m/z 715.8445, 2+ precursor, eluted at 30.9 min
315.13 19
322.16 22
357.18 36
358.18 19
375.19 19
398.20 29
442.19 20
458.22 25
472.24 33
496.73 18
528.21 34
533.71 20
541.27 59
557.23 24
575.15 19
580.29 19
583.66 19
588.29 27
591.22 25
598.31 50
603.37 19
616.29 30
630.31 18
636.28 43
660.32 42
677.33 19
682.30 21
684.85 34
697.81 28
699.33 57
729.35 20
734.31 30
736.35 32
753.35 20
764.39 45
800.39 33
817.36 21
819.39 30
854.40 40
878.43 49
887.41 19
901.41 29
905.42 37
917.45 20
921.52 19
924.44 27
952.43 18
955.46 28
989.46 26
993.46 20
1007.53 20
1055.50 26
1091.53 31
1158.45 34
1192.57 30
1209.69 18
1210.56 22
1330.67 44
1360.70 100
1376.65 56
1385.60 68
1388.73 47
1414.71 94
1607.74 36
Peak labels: 322.16 (y3), 753.35 (y8), 854.40 (y9), 955.46 (y10), 375.19 (b4), 1210.56 (b13), 357.18 (b4-18), 458.22 (b5-18), 660.32 (b7-18), 905.42 (b10-18), 1091.53 (b12-18), 1192.57 (b13-18)
Best match: STSVTTTSSASVTTT, probability 90%
Modifications: none
Error: -2.8 ppm
Matched intensity: 17%
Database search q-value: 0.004
Protein: Keratin, type I cytoskeletal 13 (KRT13, P13646)
Position in protein: 430-444
Organism: Homo sapiens
Specificity: one end was not made by the enzyme
Order taken from the database: S1-V4, S8-V12

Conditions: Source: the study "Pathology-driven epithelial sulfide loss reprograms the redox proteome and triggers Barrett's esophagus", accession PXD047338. The sample originates from Homo sapiens. Digestion: trypsin. Acquired on timsTOF Pro 2.